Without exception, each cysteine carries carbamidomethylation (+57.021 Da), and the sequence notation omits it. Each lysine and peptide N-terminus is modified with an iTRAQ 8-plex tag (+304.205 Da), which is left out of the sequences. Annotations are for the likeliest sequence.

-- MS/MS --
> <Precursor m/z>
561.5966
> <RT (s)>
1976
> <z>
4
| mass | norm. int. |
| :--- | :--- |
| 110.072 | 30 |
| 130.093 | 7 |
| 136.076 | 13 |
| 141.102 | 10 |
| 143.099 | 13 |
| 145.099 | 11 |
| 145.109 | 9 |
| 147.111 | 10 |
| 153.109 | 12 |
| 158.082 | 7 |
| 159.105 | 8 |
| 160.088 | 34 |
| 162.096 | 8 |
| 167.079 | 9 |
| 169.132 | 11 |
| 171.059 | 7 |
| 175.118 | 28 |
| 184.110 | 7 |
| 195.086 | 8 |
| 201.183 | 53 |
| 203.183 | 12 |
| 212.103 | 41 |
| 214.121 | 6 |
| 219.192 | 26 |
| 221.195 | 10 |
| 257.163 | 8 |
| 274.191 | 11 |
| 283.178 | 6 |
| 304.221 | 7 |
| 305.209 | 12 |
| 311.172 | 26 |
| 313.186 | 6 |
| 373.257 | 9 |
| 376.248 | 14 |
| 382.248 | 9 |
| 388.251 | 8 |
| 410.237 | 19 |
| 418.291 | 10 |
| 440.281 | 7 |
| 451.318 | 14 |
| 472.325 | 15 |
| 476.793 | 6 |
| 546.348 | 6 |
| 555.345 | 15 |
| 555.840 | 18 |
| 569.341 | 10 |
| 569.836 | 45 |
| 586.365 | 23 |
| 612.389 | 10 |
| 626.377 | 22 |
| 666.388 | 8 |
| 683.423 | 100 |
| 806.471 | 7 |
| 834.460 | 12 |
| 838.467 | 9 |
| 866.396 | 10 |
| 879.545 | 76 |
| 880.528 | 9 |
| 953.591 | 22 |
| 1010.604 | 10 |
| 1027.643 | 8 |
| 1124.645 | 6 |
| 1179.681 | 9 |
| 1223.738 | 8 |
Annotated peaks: 175.118: y1 | 257.163: y2-NH3 | 274.191: y2 | 311.172: VPN internal | 313.186: NVV internal | 373.257: y3 | 410.237: VPNV internal | 440.281: y8^2+ | 472.325: y4 | 569.341: y5-NH3 | 569.836: b5^2+ | 586.365: y5 | 626.377: b6^2+ | 666.388: y6-NH3 | 683.423: y6 | 879.545: y8 | 953.591: b3 | 1010.604: b4
Top hit: TKDGQILPVPNVVVR
Estimated probability: 99%
Other candidates: n/a
Mass error: -2.2 ppm | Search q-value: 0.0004 | Species: Mus musculus | Order not fixed by the main ion series: T1-D3, P8-V9

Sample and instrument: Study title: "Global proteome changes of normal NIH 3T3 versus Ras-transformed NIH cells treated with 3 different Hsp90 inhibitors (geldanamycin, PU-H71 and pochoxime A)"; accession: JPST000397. The sample was taken from Mus musculus. Sample details: material: cultured fibroblast cells; time: 24 h treatment; medium: DMEM with 10% fetal bovine serum; mixed in run: normal NIH-3T3 and Ras-transformed NIH-3T3 cells treated with vehicle (DMSO), geldanamycin, PU-H71 or pochoxime A. Protease: trypsin. The instrument used was TripleTOF 5600.